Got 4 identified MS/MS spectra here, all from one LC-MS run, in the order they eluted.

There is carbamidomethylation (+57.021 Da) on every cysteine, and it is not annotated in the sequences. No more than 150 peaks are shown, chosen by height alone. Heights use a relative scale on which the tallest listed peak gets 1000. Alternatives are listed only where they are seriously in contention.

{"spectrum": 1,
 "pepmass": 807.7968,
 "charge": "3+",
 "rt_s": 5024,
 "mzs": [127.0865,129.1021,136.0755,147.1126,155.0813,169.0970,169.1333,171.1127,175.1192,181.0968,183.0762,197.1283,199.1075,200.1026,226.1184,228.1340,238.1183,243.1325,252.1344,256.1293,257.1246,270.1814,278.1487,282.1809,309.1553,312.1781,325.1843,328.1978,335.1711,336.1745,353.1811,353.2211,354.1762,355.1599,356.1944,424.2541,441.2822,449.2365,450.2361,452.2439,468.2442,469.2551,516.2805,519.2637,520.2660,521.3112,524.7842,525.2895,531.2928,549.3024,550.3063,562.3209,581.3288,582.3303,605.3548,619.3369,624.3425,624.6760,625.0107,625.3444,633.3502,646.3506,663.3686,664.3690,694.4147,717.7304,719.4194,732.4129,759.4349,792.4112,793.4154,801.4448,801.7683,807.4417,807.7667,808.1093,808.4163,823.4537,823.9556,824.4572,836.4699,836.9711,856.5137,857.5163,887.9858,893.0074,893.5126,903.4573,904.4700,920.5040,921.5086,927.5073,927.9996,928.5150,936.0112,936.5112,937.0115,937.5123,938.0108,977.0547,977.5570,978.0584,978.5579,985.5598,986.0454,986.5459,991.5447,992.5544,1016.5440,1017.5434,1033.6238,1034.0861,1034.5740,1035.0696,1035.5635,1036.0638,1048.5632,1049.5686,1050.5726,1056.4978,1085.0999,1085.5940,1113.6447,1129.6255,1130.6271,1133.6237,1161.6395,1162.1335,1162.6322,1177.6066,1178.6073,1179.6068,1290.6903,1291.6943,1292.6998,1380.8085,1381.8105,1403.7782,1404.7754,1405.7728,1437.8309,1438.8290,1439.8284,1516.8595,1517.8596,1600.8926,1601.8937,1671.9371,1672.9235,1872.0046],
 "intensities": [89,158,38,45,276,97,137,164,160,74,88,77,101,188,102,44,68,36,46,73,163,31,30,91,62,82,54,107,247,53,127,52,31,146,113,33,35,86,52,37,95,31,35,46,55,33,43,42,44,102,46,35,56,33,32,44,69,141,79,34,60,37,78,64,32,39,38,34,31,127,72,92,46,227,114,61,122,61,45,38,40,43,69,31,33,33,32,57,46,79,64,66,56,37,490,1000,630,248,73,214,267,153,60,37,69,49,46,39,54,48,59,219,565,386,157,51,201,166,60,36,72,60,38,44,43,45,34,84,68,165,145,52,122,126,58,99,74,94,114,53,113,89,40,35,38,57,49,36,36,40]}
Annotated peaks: 147.1126: y1+, 856.5137: y8+, 1113.6447: y10+, 1380.8085: y13+, 1437.8309: y14+, 719.4194: y14++, 1600.8926: y15+, 1671.9371: y16+, 836.4699: y16++, 893.0074: y17++, 977.0547: y19++, 200.1026: b2+, 257.1246: b3+, 356.1944: b4+, 129.1021: y1-H2O+, 605.3548: y11-NH3++, 183.0762: b2-NH3+, 549.3024: b6-NH3+, 1291.6943: b14-NH3+, 823.4537: b17-NH3++, 1129.6255: b23-NH3++, 328.1978: a4+, 136.0755: imm(Y), 550.3063: b6-NH3+ isotope, 823.9556: b17-NH3++ isotope, 824.4572: b17-NH3++ 2nd isotope, 836.9711: y16++ isotope, 857.5163: y8+ isotope, 893.5126: y17++ isotope, 977.5570: y19++ isotope, 978.0584: y19++ 2nd isotope, 978.5579: y19++ 3rd isotope, 1292.6998: b14-NH3+ isotope, 1381.8105: y13+ isotope, 1438.8290: y14+ isotope, 1439.8284: y14+ 2nd isotope, 1601.8937: y15+ isotope
Match: AQGVIPAIAYGPGLEKPVSLALEK
Confidence: 99%
Modified residues: none
Elemental formula: C112H185N27O32
Taxon: Fervidobacterium pennivorans

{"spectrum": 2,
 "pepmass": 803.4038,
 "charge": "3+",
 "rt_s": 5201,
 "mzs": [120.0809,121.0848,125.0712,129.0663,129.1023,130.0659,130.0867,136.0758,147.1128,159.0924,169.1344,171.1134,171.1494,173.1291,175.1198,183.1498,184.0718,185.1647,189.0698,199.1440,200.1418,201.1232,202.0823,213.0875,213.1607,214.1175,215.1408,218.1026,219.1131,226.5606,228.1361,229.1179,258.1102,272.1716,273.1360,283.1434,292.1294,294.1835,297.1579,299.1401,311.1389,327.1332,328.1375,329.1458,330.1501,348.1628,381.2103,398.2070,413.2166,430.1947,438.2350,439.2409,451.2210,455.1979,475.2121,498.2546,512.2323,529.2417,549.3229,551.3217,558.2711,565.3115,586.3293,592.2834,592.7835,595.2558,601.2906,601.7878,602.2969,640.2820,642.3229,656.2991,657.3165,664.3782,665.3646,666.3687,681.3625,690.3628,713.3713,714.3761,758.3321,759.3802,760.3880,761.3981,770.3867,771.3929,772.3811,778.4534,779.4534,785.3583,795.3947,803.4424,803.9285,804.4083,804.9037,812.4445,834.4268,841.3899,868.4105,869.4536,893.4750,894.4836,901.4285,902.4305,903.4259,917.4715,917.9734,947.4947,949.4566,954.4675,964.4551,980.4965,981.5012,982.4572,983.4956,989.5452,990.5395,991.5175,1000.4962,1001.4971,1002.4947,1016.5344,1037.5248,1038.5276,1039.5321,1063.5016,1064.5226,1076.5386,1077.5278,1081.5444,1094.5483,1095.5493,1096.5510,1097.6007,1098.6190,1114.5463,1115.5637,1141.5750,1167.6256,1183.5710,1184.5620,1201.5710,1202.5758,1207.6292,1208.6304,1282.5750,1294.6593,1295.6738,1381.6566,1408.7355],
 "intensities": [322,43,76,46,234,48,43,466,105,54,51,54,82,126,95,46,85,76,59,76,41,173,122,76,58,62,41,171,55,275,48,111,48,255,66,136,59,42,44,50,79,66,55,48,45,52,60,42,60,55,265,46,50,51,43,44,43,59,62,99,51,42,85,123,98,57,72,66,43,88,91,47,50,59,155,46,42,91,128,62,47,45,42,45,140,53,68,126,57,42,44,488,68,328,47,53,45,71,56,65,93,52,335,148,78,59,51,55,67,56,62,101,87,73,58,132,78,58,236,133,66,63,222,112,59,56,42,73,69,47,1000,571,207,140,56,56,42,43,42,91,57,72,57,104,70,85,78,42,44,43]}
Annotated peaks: 147.1128: y1+, 294.1835: y2+, 381.2103: y3+, 438.2350: y4+, 551.3217: y5+, 665.3646: y6+, 778.4534: y7+, 893.4750: y8+, 980.4965: y9+, 1037.5248: y10+, 1094.5483: y11+, 1207.6292: y12+, 1294.6593: y13+, 189.0698: b2+, 529.2417: b5+, 642.3229: b6+, 713.3713: b7+, 770.3867: b8+, 901.4285: b9+, 451.2210: b9++, 1000.4962: b10+, 1114.5463: b11+, 1201.5710: b12+, 601.2906: b12++, 129.1023: y1-H2O+, 130.0867: y1-NH3+, 1076.5386: y11-H2O+, 1077.5278: y11-NH3+, 1183.5710: b12-H2O+, 592.2834: b12-H2O++, 129.0663: int AG, 171.1134: int IG, 173.1291: int SI-CO, 184.0718: int NS-H2O, 201.1232: int SI, 202.0823: int NS, 213.0875: int PD, 214.1175: int VN, 228.1361: int LN, 229.1179: int DL, 292.1294: int GSF, 398.2070: int GPDK, 430.1947: int SDLN, 120.0809: imm(F), 121.0848: imm(F) isotope, 439.2409: y4+ isotope, 592.7835: b12-H2O++ isotope, 601.7878: b12++ isotope, 666.3687: y6+ isotope, 714.3761: b7+ isotope, 771.3929: b8+ isotope, 779.4534: y7+ isotope, 894.4836: y8+ isotope, 902.4305: b9+ isotope, 903.4259: b9+ 2nd isotope, 981.5012: y9+ isotope, 1001.4971: b10+ isotope, 1002.4947: b10+ 2nd isotope, 1038.5276: y10+ isotope, 1039.5321: y10+ 2nd isotope, 1095.5493: y11+ isotope, 1096.5510: y11+ 2nd isotope, 1202.5758: b12+ isotope, 1208.6304: y12+ isotope, 1295.6738: y13+ isotope
Match: MGPDKLAGMVNSIGGSDLNIGSFK
Confidence: 99%
Modified residues: none
Elemental formula: C103H170N28O34S2
Taxon: Fervidobacterium pennivorans

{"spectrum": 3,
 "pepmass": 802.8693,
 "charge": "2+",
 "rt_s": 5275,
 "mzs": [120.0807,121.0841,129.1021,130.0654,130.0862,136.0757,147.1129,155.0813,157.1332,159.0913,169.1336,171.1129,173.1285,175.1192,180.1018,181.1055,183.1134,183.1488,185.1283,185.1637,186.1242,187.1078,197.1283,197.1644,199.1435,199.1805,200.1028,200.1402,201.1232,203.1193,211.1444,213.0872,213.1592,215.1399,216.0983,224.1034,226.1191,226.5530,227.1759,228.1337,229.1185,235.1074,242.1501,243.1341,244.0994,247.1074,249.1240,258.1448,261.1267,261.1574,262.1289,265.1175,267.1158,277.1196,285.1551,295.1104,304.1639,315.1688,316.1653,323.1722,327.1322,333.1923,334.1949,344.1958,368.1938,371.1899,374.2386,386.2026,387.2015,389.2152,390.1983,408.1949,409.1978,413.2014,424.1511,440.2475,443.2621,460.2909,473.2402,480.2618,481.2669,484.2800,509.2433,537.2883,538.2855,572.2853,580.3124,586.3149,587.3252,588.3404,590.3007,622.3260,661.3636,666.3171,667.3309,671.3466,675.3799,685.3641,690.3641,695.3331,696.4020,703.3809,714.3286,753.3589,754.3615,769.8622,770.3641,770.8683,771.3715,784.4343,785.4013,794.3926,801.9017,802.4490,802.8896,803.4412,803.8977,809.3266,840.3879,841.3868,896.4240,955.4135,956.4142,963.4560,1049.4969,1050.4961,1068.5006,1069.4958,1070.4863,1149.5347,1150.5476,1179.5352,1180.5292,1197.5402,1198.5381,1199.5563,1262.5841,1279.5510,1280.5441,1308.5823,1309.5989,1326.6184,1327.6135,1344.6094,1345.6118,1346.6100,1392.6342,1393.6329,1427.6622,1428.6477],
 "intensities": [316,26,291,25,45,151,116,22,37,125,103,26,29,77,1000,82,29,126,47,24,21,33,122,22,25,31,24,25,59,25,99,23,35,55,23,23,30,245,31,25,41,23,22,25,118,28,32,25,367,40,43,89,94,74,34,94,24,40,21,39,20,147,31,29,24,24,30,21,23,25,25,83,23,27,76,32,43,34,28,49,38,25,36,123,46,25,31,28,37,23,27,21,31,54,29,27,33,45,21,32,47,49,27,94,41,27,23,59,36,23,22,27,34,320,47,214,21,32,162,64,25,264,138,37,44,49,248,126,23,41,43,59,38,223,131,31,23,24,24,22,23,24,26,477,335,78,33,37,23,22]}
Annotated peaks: 147.1129: y1+, 333.1923: y2+, 480.2618: y3+, 753.3589: y6+, 840.3879: y7+, 955.4135: y8+, 1068.5006: y9+, 1197.5402: y10+, 1344.6094: y11+, 261.1267: b2+, 408.1949: b3+, 129.1021: y1-H2O+, 130.0862: y1-NH3+, 316.1653: y2-NH3+, 1050.4961: y9-H2O+, 1179.5352: y10-H2O+, 197.1283: b2-CH4SO+, 344.1958: b3-CH4SO+, 473.2402: b4-CH4SO+, 770.8683: prec-CH4SO++, 424.1511: int M[+15.9949]FE, 120.0807: imm(F), 159.0913: imm(W), 121.0841: imm(F) isotope, 262.1289: b2+ isotope, 334.1949: y2+ isotope, 409.1978: b3+ isotope, 754.3615: y6+ isotope, 771.3715: prec-CH4SO++ isotope, 841.3868: y7+ isotope, 956.4142: y8+ isotope, 1069.4958: y9+ isotope, 1180.5292: y10-H2O+ isotope, 1198.5381: y10+ isotope, 1345.6118: y11+ isotope, 1346.6100: y11+ 2nd isotope
Match: IM[+15.9949]FEIDSSEGFWK
Confidence: 99%
Modified residues: oxidation on M2
Elemental formula: C74H105N15O23S
Taxon: Fervidobacterium pennivorans

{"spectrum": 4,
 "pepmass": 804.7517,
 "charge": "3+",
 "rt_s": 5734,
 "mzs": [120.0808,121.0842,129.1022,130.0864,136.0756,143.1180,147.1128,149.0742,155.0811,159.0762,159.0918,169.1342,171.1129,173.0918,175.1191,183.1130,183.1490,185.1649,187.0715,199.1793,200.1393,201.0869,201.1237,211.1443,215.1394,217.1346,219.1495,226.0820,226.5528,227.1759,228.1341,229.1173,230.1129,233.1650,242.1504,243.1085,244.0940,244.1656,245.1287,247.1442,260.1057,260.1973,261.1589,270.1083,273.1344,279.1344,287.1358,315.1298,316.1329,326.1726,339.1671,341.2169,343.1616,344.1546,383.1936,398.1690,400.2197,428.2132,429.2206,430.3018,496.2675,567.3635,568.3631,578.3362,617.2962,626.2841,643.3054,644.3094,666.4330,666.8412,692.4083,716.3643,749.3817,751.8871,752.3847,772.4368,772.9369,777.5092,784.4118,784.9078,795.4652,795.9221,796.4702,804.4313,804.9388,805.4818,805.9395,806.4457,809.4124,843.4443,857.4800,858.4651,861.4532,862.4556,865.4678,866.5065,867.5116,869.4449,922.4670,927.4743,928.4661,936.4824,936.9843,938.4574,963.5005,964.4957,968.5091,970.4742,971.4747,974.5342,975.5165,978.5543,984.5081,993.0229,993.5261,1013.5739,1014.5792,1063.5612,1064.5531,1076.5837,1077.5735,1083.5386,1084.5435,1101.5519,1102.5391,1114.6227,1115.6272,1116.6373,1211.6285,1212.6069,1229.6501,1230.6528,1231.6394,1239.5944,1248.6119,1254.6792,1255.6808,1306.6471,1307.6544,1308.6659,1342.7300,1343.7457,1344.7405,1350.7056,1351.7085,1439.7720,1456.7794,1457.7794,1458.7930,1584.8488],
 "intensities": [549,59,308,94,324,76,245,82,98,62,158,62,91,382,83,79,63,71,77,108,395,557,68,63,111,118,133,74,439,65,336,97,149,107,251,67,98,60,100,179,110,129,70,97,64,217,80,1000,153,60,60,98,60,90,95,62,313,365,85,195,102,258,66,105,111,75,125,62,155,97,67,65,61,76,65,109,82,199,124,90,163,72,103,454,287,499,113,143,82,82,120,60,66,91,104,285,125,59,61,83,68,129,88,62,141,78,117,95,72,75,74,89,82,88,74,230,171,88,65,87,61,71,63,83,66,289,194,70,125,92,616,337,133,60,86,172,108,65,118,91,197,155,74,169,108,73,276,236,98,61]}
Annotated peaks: 147.1128: y1+, 260.1973: y2+, 430.3018: y4+, 567.3635: y5+, 666.4330: y6+, 795.4652: y7+, 866.5065: y8+, 1013.5739: y9+, 1114.6227: y10+, 1229.6501: y11+, 1342.7300: y12+, 1456.7794: y13+, 1584.8488: y14+, 843.4443: y15++, 936.4824: y17++, 993.0229: y18++, 201.0869: b2+, 315.1298: b3+, 428.2132: b4+, 129.1022: y1-H2O+, 130.0864: y1-NH3+, 1211.6285: y11-H2O+, 784.4118: y14-NH3++, 927.4743: y17-H2O++, 984.5081: y18-NH3++, 938.4574: b9-H2O+, 173.0918: a2+, 287.1358: a3+, 400.2197: a4+, 143.1180: int GL-CO, 159.0762: int DA-CO, 171.1129: int GL, 187.0715: int DA, 199.1793: int LI-CO, 200.1393: int NL-CO, 201.1237: int ID-CO, 226.0820: int EN-H2O, 227.1759: int LI, 228.1341: int NL, 229.1173: int ID, 230.1129: int TQ, 243.1085: int QN, 244.0940: int EN, 341.2169: int NLI, 343.1616: int NLD, 344.1546: int TQN, 120.0808: imm(F), 121.0842: imm(F) isotope, 316.1329: b3+ isotope, 429.2206: b4+ isotope, 568.3631: y5+ isotope, 784.9078: y14-NH3++ isotope, 796.4702: y7+ isotope, 867.5116: y8+ isotope, 936.9843: y17++ isotope, 993.5261: y18++ isotope, 1014.5792: y9+ isotope, 1115.6272: y10+ isotope, 1116.6373: y10+ 2nd isotope, 1230.6528: y11+ isotope, 1457.7794: y13+ isotope, 1458.7930: y13+ 2nd isotope
Match: AENLIDATQNLDTFAEVHGLLK
Confidence: 99%
Modified residues: none
Elemental formula: C106H170N28O36
Taxon: Fervidobacterium pennivorans

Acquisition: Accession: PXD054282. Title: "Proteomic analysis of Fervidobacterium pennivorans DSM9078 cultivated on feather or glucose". Sampled organism(s): Fervidobacterium pennivorans DSM 9078. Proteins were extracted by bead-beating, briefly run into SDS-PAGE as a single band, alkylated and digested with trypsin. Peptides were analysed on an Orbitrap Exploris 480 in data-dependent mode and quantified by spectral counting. The sample: strain: DSM 9078; genome: CP003260. Proteins were subjected to digestion with trypsin. Measurements were performed with Orbitrap Exploris 480 as the instrument.